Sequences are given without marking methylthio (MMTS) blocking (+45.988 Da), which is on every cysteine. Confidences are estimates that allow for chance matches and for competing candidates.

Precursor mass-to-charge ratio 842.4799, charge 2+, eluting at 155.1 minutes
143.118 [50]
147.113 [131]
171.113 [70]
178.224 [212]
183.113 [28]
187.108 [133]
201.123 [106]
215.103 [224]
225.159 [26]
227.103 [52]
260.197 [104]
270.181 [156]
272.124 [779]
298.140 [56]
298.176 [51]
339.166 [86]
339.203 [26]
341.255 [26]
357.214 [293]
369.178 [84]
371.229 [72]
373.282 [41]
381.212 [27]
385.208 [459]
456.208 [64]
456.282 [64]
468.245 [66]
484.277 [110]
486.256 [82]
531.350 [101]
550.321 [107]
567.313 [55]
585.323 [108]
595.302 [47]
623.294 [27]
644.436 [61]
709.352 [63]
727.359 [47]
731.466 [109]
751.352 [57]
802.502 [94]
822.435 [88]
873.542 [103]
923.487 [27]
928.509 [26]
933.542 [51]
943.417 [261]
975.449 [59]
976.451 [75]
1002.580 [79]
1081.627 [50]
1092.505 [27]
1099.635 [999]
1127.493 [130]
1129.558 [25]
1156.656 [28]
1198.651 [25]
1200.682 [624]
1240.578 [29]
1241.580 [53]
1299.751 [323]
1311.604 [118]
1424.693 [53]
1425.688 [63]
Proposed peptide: DVGLVTPEAASLGTIIK, probability 99%
Mods: none
Formula: C75H130N18O25
Calculated monoisotopic mass: 1682.9455 Da
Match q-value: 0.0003
Protein: Cyclin-dependent kinase 12 (Cdk12, Q14AX6)
Observed mass: 1682.945 Da
Order not shown by the fragments: D1-V2, G13-T14
Fragment annotation:
y(1) +K 147.113
y(2) +I 260.197
y(3) +I 373.282
y(5) +GT 531.350
y(6) +L 644.436
y(7) +S 731.466
y(8) +A 802.502
y(9) +A 873.542
y(10) +E 1002.580
y(11) +P 1099.635
y(11)^2 550.321
y(12) +T 1200.682
y(13) +V 1299.751
b(2) +DV 215.103
b(3) +G 272.124
b(4) +L 385.208
b(5) +V 484.277
b(6) +T 585.323
y(11)-H2O 1081.627
b(6)-H2O 567.313
a(2) 187.108
a(4) 357.214
a(5) 456.282
internal GL-CO 143.118
internal GL 171.113
internal VT-H2O 183.113
internal VT 201.123
internal PE 227.103
internal VGL 270.181
internal PEA 298.140
internal VTP 298.176
internal PEAA 369.178
internal GLVT 371.229
internal PEAAS 456.208

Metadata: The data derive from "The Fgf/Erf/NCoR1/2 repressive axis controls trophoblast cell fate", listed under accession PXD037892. The biological material was derived from Mus musculus. The digest was prepared with trypsin. Fragmentation was carried out by HCD.